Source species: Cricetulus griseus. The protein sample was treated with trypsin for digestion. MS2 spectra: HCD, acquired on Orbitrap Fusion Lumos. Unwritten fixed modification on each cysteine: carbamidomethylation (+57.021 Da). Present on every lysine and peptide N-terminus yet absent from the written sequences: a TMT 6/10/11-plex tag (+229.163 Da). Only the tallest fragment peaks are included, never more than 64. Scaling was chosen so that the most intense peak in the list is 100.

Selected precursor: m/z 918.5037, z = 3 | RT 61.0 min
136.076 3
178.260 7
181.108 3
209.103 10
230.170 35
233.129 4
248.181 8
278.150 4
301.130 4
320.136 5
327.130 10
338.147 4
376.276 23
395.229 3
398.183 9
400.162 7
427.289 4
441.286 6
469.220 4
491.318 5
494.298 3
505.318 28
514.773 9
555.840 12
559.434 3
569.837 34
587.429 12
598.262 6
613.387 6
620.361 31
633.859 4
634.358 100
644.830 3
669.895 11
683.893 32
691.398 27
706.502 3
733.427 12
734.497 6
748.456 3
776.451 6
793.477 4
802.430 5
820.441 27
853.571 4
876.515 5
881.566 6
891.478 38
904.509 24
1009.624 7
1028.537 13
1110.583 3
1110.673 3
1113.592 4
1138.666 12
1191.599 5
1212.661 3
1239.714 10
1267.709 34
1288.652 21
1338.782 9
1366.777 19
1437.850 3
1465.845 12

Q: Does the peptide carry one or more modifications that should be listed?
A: Nope.

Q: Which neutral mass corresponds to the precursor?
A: Using (m/z − 1.00728) × 3, the mass is 2752.489 Da.

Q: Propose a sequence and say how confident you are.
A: KFFQEEVVPYHAEWEK (0.99)

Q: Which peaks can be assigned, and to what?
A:
136.076 Y immonium
181.108 int(HA-28)
209.103 int(HA)
230.170 whole tag
301.130 int(YH)
320.136 int(HAE-18)
338.147 int(HAE)
376.276 y1
398.183 int(PYH)
441.286 b3^2+
469.220 int(PYHA)
505.318 y2
514.773 y6^2+
559.434 a1
569.837 b5^2+
587.429 b1
598.262 int(PYHAE)
634.358 b6^2+
644.830 y8^2+
683.893 b7^2+
691.398 y3
706.502 a2
733.427 b8^2+
734.497 b2
802.430 y4-18
820.441 y4
853.571 a3
881.566 b3
891.478 y5
1009.624 b4
1028.537 y6
1110.673 a5
1138.666 b5
1191.599 y7
1239.714 a6
1267.709 b6
1288.652 y8
1338.782 a7
1366.777 b7
1437.850 a8
1465.845 b8

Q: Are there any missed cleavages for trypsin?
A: Missed sites: 1, after K1.

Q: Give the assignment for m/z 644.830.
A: m/z: 644.830 | Ion: y8^2+ | Description: the last 8 residues (PYHAEWEK), charge 2+

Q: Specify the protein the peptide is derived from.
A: Long-chain specific acyl-CoA dehydrogenase, mitochondrial (Acadl, A0A061IJV6), residues 66 to 81.

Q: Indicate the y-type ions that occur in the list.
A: y1, y2, y3, y4, y5, y6, y7 and y8.